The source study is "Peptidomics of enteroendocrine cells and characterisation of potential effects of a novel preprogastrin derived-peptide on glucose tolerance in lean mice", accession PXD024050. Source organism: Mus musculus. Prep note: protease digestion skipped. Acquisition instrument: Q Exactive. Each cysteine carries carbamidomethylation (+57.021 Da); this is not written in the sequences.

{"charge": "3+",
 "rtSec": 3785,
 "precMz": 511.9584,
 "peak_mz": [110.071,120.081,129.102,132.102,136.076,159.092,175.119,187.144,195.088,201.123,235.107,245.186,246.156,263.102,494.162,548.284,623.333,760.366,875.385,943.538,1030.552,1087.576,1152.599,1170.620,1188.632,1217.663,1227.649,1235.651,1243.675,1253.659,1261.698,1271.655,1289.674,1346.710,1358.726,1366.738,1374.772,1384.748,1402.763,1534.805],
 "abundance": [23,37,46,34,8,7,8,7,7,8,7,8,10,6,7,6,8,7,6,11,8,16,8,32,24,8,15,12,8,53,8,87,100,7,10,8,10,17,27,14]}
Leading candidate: KVTRKDGSASGTTLL 0.90
Theoretical neutral mass: 1532.8522 Da
Bond coverage: 6 of 14
Taxon: Mus musculus
Neutral mass: 1532.853 Da
Matched peaks:
y1	132.102
internal-VT	201.123
y2	245.186
b9	943.538
b10	1030.552
b11	1087.576
b12-H2O	1170.620
b12	1188.632
b13-H2O	1271.655
b13	1289.674
a14	1374.772
b14-H2O	1384.748
b14	1402.763